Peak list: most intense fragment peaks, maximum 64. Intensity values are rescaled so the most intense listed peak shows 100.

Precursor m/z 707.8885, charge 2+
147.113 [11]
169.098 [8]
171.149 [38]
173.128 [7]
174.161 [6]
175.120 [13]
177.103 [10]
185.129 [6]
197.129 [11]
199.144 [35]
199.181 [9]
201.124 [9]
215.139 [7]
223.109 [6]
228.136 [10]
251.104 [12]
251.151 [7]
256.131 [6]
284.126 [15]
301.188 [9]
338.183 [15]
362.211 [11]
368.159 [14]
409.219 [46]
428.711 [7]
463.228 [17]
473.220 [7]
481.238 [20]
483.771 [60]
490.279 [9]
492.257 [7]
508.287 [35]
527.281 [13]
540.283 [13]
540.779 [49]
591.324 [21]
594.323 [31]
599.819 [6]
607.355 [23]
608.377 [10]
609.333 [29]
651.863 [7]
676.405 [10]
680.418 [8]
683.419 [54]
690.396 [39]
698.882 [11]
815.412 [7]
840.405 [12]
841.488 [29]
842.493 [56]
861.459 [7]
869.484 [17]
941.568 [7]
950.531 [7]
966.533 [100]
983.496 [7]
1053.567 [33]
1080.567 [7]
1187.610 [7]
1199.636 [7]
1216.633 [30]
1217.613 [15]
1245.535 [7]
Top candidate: VVYSPGEPLAGAVR [good]
Modifications: none
Elemental formula: C64H103N17O19
Calculated monoisotopic mass: 1413.7616 Da
Mass error: +0.6 ppm
Intensity explained: 37%
Bond coverage: 6 of 13
Precursor neutral mass: 1413.762 Da
Order taken from the database: G6-E7, P8-V13
What each peak is:
171.149 → a2
175.120 → y1
199.144 → b2
228.136 → GAV internal
284.126 → PGE internal
362.211 → b3
483.771 → y10 2+
599.819 → y12-H2O 2+
683.419 → y7
698.882 → prec-H2O 2+
869.484 → y9
966.533 → y10
1053.567 → y11
1216.633 → y12

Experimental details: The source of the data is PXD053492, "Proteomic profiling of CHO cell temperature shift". Organism: Cricetulus griseus. Recorded for this sample: strain: CHO-K1 (monoclonal antibody producing); material: cells; medium: SFM-II; treatment: temperature shift to 31 °C. Cleavage enzyme: trypsin. The instrument was Orbitrap Eclipse, and the fragmentation method was HCD.